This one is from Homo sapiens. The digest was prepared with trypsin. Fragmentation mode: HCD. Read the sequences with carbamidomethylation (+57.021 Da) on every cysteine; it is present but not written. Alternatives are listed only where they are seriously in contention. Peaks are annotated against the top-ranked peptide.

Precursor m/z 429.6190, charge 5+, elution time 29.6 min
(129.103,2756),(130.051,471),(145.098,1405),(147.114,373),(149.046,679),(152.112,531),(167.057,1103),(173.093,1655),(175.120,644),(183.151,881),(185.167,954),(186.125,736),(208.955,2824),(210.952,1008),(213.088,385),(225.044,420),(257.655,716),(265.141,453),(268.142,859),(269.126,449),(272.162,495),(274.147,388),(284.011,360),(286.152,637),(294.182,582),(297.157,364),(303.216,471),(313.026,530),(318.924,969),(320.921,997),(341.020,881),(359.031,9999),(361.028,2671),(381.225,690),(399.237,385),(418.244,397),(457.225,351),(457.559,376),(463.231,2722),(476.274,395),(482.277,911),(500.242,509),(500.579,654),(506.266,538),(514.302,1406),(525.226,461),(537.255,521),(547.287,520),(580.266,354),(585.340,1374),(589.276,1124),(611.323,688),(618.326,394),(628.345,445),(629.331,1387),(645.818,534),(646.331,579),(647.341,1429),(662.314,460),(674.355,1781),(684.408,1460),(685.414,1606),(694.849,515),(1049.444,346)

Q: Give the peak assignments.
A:
y1 +K	147.114
y2 +R	303.216
y2^2	152.112
y3 +D	418.244
y4 +E	547.287
y4^2	274.147
y5 +D	662.314
y8 +EEE	1049.444
y8^2	525.226
y9^2 +K	589.276
y10^2 +L	645.818
y11^3 +P	463.231
b2 +ER	286.152
b3 +I	399.237
b5 +TE	629.331
y1-H2O	129.103
y4-H2O^2	265.141
y9-H2O^2	580.266
b2-H2O	268.142
b2-NH3	269.126
b3-H2O	381.225
b4-H2O	482.277
b5-H2O	611.323

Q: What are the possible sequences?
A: ERITEQPLKEEEDEDRK
Confidence: 99%
Other contenders: none

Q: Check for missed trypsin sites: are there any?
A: Count: 3. Location: after R2, K9 and R16.

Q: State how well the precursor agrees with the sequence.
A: Against the calculated m/z of 429.6151, the error is +9.0 ppm.